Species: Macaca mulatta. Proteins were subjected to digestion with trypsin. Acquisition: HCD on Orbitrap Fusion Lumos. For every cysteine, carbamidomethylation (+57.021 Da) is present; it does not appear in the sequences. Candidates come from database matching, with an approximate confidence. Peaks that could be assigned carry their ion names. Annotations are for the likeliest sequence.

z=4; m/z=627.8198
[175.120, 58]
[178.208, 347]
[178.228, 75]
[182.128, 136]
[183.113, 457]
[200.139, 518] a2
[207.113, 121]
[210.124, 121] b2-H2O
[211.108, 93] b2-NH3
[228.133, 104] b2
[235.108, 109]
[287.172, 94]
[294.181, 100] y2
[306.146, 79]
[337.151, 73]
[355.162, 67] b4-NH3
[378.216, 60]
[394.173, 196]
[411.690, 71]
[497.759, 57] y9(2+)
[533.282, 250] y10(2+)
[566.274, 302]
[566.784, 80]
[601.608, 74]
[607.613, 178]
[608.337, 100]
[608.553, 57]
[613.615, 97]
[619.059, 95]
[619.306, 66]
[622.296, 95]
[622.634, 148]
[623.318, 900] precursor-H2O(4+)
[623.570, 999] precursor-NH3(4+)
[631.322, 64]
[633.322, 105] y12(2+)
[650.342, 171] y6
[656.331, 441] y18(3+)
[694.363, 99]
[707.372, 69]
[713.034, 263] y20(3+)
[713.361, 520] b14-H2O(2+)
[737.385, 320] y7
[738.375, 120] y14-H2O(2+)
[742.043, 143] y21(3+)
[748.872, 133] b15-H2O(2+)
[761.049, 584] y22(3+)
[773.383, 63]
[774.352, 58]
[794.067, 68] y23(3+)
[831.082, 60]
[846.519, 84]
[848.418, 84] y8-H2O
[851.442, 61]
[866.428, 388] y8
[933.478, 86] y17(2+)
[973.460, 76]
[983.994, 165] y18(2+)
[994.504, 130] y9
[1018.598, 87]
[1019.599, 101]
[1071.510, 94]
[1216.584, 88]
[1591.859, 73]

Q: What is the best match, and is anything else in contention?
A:
  QVGSGITTDRVEAEAKESGPTTFK, 0.99